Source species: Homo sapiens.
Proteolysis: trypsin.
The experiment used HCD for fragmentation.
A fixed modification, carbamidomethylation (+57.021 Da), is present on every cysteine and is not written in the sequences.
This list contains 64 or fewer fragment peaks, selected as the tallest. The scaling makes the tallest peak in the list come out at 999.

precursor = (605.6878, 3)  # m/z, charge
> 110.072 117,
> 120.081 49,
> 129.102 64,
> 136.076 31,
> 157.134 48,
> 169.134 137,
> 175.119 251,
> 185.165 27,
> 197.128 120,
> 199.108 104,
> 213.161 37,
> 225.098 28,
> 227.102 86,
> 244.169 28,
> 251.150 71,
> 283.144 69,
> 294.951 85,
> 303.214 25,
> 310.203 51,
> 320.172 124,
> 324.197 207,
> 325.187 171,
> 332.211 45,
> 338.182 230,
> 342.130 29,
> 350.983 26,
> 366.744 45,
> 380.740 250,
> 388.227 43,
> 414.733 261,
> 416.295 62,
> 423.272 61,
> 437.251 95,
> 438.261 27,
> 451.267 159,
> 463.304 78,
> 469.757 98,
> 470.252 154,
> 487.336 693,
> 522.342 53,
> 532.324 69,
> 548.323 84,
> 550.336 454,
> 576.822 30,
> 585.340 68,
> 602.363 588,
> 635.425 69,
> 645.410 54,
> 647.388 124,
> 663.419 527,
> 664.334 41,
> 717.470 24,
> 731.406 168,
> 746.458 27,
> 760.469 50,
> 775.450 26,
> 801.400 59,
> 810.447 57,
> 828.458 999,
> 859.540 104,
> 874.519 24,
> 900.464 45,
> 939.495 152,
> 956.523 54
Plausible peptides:
1. ISHLVLPVQPEN(+0.98)ALKR (99%)
Modifications: deamidation on N12
Formula: C82H139N23O23
Calculated mass: 1814.0414 Da
Explained intensity: 85%
Cleavages seen: 13 of 15
Protein match: Torsin-1A-interacting protein 1 (TOR1AIP1, Q5JTV8)
Species: Homo sapiens
Order not fixed by the main ion series: I1-H3
Annotation:
828.458 → y7
487.336 → y4
602.363 → y5
663.419 → b6
550.336 → b5
414.733 → y7²⁺
175.119 → y1
380.740 → b7²⁺
338.182 → b3
325.187 → int. PVQ
731.406 → y6
451.267 → b4
470.252 → y8-NH3²⁺
939.495 → y8-NH3
169.134 → int. PV-CO
320.172 → b3-H2O
197.128 → int. PV
110.072 → imm. H
199.108 → int. PE-CO
859.540 → b8
469.757 → y8-H2O²⁺
437.251 → int. SHLV
227.102 → int. PE
463.304 → int. HLVL
251.150 → int. HL
532.324 → b5-H2O
635.425 → a6
585.340 → y5-NH3
416.295 → y3
423.272 → a4
810.447 → y7-H2O
956.523 → y8
645.410 → b6-H2O
522.342 → a5
760.469 → b7
332.211 → b6²⁺
213.161 → int. LV
576.822 → y10²⁺
342.130 → int. PEN(+0.98)
244.169 → y4²⁺
225.098 → int. SH
185.165 → int. LV-CO
303.214 → y2